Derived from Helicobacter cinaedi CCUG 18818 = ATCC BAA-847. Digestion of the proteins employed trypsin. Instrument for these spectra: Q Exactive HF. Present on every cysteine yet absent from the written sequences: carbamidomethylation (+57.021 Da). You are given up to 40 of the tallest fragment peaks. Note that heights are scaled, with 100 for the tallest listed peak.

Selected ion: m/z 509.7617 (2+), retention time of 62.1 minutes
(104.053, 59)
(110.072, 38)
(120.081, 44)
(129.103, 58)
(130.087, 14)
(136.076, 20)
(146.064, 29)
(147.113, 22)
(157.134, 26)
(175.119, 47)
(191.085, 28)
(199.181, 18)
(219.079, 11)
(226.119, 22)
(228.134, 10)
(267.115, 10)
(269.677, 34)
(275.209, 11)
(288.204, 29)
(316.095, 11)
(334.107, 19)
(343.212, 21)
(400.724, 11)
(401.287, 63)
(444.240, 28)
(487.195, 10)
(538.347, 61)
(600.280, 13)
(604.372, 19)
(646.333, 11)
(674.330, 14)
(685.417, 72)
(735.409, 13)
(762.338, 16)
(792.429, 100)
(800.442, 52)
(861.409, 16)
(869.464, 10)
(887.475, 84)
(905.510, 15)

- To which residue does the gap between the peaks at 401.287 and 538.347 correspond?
  The distance between the peaks is 137.060, which fits the residue mass of histidine (H), 137.059.

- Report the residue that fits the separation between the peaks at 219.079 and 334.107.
  That is a gap of 115.028, so it matches aspartate (D) (residue mass 115.027).

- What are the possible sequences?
  MSDFHLIR
How sure: very high
Alternative assignments: none found

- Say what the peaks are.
  Imm-M: 104.053
Imm-H: 110.072
Imm-F: 120.081
y1: 175.119
a2: 191.085
b2: 219.079
y4^2: 269.677
y2: 288.204
b3-H2O: 316.095
b3: 334.107
y5^2: 343.212
y6^2: 400.724
y3: 401.287
y7^2: 444.240
SDFH internal: 487.195
y4: 538.347
y5: 685.417
y6: 800.442
y7-H2O: 869.464
y7: 887.475

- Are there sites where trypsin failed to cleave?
  The peptide contains none.